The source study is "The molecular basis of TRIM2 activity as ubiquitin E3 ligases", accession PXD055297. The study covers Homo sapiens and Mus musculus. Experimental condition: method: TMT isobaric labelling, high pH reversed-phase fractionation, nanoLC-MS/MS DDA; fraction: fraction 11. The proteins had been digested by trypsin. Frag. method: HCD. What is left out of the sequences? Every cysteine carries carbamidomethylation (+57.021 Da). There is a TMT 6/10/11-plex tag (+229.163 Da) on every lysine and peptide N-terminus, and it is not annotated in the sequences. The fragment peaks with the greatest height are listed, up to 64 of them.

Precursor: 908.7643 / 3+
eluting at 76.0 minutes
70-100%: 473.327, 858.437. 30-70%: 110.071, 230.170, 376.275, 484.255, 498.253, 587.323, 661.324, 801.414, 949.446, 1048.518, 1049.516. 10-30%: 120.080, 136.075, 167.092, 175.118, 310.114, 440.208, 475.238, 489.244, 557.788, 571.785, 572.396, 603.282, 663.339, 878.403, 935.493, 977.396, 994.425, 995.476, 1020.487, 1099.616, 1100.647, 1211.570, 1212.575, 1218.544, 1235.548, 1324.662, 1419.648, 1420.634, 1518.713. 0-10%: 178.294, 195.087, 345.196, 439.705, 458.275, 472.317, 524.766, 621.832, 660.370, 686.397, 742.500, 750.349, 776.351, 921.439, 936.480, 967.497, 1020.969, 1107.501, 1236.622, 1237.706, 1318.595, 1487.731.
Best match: DLEVDGHFVTM[+15.9949]QIW[+31.9898]DTAGQER [90%]
Modifications: oxidation on M11 and dioxidation on W14
Elemental formula: C114[13C]4H179N30[15N]O41S
Calculated monoisotopic mass: 2723.2700 Da
Bonds covered: 15 of 20
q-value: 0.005
Stretches of unproven order: V9-M11, T16-A17, G18-E20
Assignments:
m/z 858.437: b6
m/z 110.071: imm(H)
m/z 230.170: cleaved tag
m/z 498.253: b7²⁺
m/z 801.414: b5
m/z 661.324: y6
m/z 587.323: b3
m/z 1419.648: y12-CH4SO
m/z 571.785: b8²⁺
m/z 977.396: y8-NH3
m/z 175.118: y1
m/z 994.425: y8
m/z 1324.662: b10-H2O
m/z 489.244: y4
m/z 1518.713: y13-CH4SO
m/z 310.114: internal DGH
m/z 1218.544: y10-NH3
m/z 120.080: imm(F)
m/z 1235.548: y10
m/z 686.397: b4
m/z 345.196: b1
m/z 1318.595: y11-CH4SO
m/z 458.275: b2
m/z 1107.501: y9
m/z 776.351: y7